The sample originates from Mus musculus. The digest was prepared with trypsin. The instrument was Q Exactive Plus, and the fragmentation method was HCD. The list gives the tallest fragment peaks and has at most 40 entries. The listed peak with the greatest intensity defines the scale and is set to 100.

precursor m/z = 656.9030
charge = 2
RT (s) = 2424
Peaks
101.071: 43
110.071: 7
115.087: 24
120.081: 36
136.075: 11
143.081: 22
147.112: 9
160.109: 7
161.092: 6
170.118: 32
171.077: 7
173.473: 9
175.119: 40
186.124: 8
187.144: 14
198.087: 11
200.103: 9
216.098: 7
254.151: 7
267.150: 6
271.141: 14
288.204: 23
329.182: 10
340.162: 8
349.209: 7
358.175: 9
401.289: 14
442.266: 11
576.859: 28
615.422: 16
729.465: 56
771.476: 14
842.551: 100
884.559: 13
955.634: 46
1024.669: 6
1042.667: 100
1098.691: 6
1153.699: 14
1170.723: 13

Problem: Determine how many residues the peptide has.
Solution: Length: 11 residues.

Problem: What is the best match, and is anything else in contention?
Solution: AAQSLLNK(+86.04)LIR (highly likely, 90%)

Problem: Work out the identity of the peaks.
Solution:
- y1, 175.119
- y2, 288.204
- y3, 401.289
- y4, 615.422
- y5, 729.465
- y6, 842.551
- y7, 955.634
- y8, 1042.667
- y9, 1170.723
- b2, 143.081
- b3, 271.141
- b4, 358.175
- y9-17, 1153.699
- y9-18^2, 576.859
- b4-18, 340.162
- a2, 115.087
- internal QS-18, 198.087
- internal AQ, 200.103
- internal QS, 216.098
- internal NK(+86.04), 329.182
- internal LNK(+86.04), 442.266
- Q immonium, 101.071

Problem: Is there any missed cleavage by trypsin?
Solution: No missed sites.

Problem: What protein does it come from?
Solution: ATP-dependent RNA helicase DDX19A (Ddx19a, Q61655), residues 56 to 66 (not unique: other genes encoding it, 1).

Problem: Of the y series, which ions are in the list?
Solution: y1, y2, y3, y4, y5, y6, y7, y8 and y9.

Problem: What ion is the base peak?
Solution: m/z 1042.667 corresponds to y8, i.e. the last 8 residues (SLLNKLIR), charge 1+.